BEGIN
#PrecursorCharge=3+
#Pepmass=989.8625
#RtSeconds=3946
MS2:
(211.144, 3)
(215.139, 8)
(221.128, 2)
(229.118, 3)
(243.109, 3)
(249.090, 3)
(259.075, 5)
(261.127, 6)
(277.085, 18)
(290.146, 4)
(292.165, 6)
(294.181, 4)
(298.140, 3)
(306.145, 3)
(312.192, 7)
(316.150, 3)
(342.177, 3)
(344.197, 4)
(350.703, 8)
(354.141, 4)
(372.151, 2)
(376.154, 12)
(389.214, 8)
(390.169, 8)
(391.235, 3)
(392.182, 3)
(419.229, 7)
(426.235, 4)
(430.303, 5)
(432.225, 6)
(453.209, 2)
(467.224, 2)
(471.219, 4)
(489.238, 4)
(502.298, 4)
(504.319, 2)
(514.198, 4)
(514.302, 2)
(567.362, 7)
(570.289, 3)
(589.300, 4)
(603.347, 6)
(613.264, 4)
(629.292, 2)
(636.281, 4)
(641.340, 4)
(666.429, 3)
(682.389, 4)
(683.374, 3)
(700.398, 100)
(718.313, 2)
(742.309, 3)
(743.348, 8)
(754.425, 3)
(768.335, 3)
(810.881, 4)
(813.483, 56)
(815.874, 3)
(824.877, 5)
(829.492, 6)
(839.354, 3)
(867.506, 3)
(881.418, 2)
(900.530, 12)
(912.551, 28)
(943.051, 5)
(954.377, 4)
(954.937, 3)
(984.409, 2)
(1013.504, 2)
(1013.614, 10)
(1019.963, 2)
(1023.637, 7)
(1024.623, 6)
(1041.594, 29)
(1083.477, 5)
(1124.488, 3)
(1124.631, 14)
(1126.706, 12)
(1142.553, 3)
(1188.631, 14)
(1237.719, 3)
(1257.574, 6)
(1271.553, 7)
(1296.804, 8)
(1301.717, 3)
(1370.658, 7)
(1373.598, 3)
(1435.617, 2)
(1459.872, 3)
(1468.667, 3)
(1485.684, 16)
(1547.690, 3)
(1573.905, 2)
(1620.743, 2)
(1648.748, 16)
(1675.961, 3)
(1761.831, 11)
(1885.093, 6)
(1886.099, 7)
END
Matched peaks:
y4 430.303
y5 567.362
y6 666.429
y7 829.492
y8 900.530
y9 1013.614
y10 1126.706
y12 1296.804
y13 1459.872
y14 1573.905
y17 1885.093
y17^2+ 943.051
b2 292.165
b4 514.198
b5 613.264
b6 742.309
b8 984.409
b9 1083.477
b4-17^2+ 249.090
y17 M+1 1886.099
Match: YKC(triox)AVEQNVPITNYGILIAYVHGILK
ID confidence: probable, 85%
Share of listed intensity explained: 16%
Bonds covered: 16 of 25
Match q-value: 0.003
Measured neutral mass: 2966.566 Da
Order taken from the database: Y1-K2, C3-A4, Q7-N8, P10-T12, G15-I16, G23-K26

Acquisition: Recorded for this sample: organism: SEM1b microbial consortium (Ruminiclostridium thermocellum, Coprothermobacter proteolyticus, Methanothermobacter thermautotrophicus and others); material: cells from culture; medium: spruce cellulose medium; time: 23 h. The peptides come from proteins digested with trypsin. Run on Q Exactive, fragmented with HCD.